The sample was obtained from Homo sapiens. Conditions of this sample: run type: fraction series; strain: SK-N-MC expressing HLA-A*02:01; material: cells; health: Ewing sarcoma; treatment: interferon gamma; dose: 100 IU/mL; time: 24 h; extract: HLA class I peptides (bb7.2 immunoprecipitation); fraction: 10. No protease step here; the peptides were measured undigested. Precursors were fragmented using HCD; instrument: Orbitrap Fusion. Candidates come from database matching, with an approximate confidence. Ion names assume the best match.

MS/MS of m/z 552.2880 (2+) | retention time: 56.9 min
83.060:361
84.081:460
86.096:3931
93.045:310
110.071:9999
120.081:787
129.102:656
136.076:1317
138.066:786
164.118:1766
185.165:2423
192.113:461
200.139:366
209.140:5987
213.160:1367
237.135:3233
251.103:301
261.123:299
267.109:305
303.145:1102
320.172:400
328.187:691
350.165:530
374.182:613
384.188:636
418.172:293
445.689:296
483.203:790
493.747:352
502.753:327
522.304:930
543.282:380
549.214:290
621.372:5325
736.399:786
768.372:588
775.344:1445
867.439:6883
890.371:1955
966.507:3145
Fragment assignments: 86.10 is L/I immonium; 110.07 is H immonium; 136.08 is Y immonium; 209.14 is a2+; 213.16 is y2-H2O+; 237.14 is b2+; 320.17 is int(YR); 350.17 is b3-H2O+; 483.20 is b4+; 493.75 is b8++; 543.28 is precursor-H2O++; 621.37 is y5+; 736.40 is y6+; 867.44 is y7+; 966.51 is y8+
Interpretation: HVMDYRALV
Match probability: 0.99
Modified residues: none; Matched intensity: 71%; Protein match: Proteasome activator complex subunit 2 (PSME2, Q9UL46); Location: 183-191; Protein's organism: Homo sapiens